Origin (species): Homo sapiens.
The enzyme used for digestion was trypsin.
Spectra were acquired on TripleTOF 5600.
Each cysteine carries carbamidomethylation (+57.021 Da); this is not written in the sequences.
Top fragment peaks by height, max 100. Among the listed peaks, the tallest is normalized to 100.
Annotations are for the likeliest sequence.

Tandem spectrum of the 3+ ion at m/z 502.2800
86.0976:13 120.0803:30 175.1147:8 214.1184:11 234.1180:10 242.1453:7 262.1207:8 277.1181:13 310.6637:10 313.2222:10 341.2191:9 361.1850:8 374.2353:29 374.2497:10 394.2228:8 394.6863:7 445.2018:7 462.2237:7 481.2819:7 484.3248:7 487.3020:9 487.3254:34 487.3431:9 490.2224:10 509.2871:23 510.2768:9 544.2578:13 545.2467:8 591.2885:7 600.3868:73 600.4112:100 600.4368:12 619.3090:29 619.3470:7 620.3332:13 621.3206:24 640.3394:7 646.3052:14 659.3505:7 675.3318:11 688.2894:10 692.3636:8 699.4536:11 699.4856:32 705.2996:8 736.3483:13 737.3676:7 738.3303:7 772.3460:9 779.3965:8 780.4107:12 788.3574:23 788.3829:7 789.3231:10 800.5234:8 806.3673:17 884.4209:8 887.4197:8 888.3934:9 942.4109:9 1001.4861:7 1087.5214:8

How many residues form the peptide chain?
Peptide length = 14 residues.

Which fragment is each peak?
ion	m/z
y4	374.24
y5	487.33
y6	600.41
y7	699.49
y8	800.52
b2	214.12
b3	361.19
b4	490.22
b5	591.29
b7	806.37
b6-NH3	688.29
b7-H2O	788.36
b8-H2O	887.42
b8-NH3	888.39
b9-NH3	1001.49
int(NF)	262.12
int(FE)	277.12
int(LLGG)	341.22
imm L/I	86.10
imm F	120.08

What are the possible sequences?
1. VNFETNTVLLGGLK (99%)

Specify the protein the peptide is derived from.
Glutamine--fructose-6-phosphate aminotransferase [isomerizing] 2 (GFPT2, O94808), residues 345 to 358.

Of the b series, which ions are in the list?
b2, b3, b4, b5 and b7.

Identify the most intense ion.
The annotation at m/z 600.4112 is y6, which stands for the last 6 residues (LLGGLK), charge 1+.